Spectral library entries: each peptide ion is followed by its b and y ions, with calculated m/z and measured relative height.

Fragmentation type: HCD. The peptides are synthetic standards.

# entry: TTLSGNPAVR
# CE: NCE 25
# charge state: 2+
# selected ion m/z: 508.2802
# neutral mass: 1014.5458
203.103 47 b2
274.187 2 y2
316.187 4 b3
403.219 7 b4
407.233 28 y8(2+)
442.277 25 y4
457.756 5 y9(2+)
556.320 7 y5
574.283 2 b6
613.342 42 y6
700.374 100 y7
813.458 83 y8
914.505 2 y9

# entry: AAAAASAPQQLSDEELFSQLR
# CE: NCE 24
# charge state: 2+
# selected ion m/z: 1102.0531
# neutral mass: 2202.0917
143.081 2 b2
175.119 7 y1
214.119 10 b3
285.156 22 b4
288.203 6 y2
356.193 20 b5
416.262 5 y3
443.225 28 b6
503.294 24 y4
514.262 36 b7
611.315 1 b8
650.362 16 y5
739.373 3 b9
763.446 9 y6
845.426 51 y14(2+)
867.432 5 b10
880.944 17 y15(2+)
892.489 6 y7
924.460 6 y16(2+)
959.979 5 y17(2+)
980.516 8 b11
995.497 4 y18(2+)
1021.531 7 y8
1031.016 2 y19(2+)
1066.535 1 y20(2+)
1067.548 1 b12
1136.558 7 y9
1182.575 2 b13
1223.590 26 y10
1311.618 1 b14
1336.674 13 y11
1440.660 2 b15
1464.733 7 y12
1553.744 2 b16
1592.792 2 y13
1689.844 100 y14
1700.813 2 b17
1760.881 11 y15
1847.913 10 y16
1918.950 2 y17

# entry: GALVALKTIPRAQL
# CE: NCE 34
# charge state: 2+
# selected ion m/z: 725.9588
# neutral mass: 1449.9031
129.066 2 b2
242.150 87 b3
341.218 30 b4
412.255 36 b5
463.793 10 y8(2+)
487.299 2 y4
520.335 4 y9(2+)
525.340 8 b6
555.853 10 y10(2+)
560.864 2 b11(2+)
584.352 50 y5
596.382 3 b12(2+)
605.388 13 y11(2+)
653.434 1 b7
660.411 2 b13(2+)
661.930 5 y12(2+)
697.436 24 y6
754.482 8 b8
798.483 100 y7
867.566 2 b9
926.578 85 y8
1039.662 53 y9
1110.699 68 y10
1209.768 16 y11

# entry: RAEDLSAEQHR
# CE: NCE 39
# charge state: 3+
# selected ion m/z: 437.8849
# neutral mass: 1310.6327
175.119 51 y1
228.146 5 b2
312.178 12 y2
357.188 16 b3
440.236 16 y3
472.215 100 b4
569.279 18 y4
585.299 15 b5
640.316 16 y5
672.331 9 b6
727.348 12 y6
743.368 2 b7

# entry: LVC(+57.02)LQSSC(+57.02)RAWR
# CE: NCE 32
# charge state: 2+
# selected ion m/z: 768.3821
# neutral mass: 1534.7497
175.119 100 y1
213.160 33 b2
361.198 15 y2
373.190 77 b3
432.235 25 y3
461.719 7 y7(2+)
486.274 9 b4
525.749 8 y8(2+)
582.291 11 y9(2+)
614.333 8 b5
662.306 39 y10(2+)
701.365 5 b6
711.840 13 y11(2+)
748.367 10 y5
835.399 5 y6
922.431 13 y7
1050.490 8 y8
1104.529 15 b9
1175.566 5 b10
1323.604 4 y10
1361.645 29 b11

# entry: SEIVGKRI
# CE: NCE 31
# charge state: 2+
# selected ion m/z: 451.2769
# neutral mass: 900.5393
132.102 3 y1
217.082 68 b2
286.698 11 y5(2+)
288.203 4 y2
330.166 20 b3
343.240 16 y6(2+)
385.730 2 b7(2+)
407.761 5 y7(2+)
416.298 4 y3
429.234 1 b4
473.319 67 y4
572.388 100 y5
685.472 49 y6

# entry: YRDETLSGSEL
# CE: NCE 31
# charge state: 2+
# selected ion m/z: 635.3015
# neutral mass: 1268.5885
132.102 33 y1
261.145 7 y2
435.199 8 b3
505.233 9 b9(2+)
564.241 17 b4
665.289 24 b5
778.373 100 b6
865.405 59 b7
922.427 63 b8
1009.458 63 b9
1138.501 59 b10

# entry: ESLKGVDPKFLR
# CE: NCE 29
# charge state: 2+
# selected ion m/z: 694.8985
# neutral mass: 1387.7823
175.119 9 y1
217.082 9 b2
288.203 2 y2
330.166 3 b3
435.271 3 y3
458.261 4 b4
466.272 4 y8(2+)
515.282 5 b5
530.319 24 y9(2+)
586.861 10 y10(2+)
614.351 5 b6
630.377 8 y11(2+)
660.419 100 y5
729.378 26 b7
775.446 15 y6
874.515 7 y7
931.536 50 y8
1059.631 8 y9
1214.678 1 b11

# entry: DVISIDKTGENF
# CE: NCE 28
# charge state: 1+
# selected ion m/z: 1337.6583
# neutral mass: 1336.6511
215.103 23 b2
328.187 41 b3
415.219 47 b4
528.303 10 b5
567.241 5 y5
643.330 24 b6
695.336 78 y6
771.425 15 b7
810.363 81 y7
872.472 100 b8
923.447 22 y8
929.494 25 b9
1010.479 57 y9
1058.536 61 b10
1123.563 20 y10
1172.579 43 b11
1222.631 13 y11

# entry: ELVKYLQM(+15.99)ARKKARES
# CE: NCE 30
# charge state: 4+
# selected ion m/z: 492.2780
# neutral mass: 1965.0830
106.050 10 y1
243.134 8 b2
295.666 4 y5(2+)
364.870 4 y9(3+)
407.556 6 y10(3+)
437.764 6 y7(2+)
445.250 12 y11(3+)
462.231 12 y4
473.283 31 y8(2+)
499.605 25 y12(3+)
542.303 100 y13(3+)
546.801 83 y9(2+)
575.326 94 y14(3+)
610.830 73 y10(2+)
613.021 15 y15(3+)
667.372 29 y11(2+)
748.904 69 y12(2+)
812.951 10 y13(2+)

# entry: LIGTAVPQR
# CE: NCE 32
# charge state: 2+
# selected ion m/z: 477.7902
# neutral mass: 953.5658
175.119 4 y1
227.175 12 b2
284.197 2 b3
400.230 19 y3
499.299 8 y4
570.336 12 y5
671.383 6 y6
728.405 100 y7
841.489 6 y8

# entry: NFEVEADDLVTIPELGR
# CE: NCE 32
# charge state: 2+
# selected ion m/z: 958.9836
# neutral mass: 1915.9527
175.119 4 y1
232.140 7 y2
262.119 39 b2
345.224 11 y3
391.161 46 b3
490.230 11 b4
571.320 100 y5
619.272 4 b5
684.404 12 y6
785.452 45 y7
884.520 25 y8
920.363 6 b8
997.604 20 y9
1033.447 4 b9
1112.631 19 y10
1227.658 25 y11
1298.695 32 y12
1427.738 27 y13
1526.806 13 y14
1655.849 5 y15

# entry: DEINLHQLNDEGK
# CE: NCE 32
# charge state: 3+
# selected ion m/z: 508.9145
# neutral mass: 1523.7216
147.113 18 y1
204.134 44 y2
245.077 87 b2
333.177 24 y3
358.161 3 b3
448.204 13 y4
470.728 73 y8(2+)
472.204 2 b4
527.270 30 y9(2+)
562.247 25 y5
584.291 80 y10(2+)
585.288 6 b5
640.833 100 y11(2+)
675.331 29 y6
705.355 5 y12(2+)
722.347 2 b6
803.389 39 y7
850.405 3 b7
940.448 32 y8
1053.532 7 y9
1077.532 6 b9
1167.575 2 y10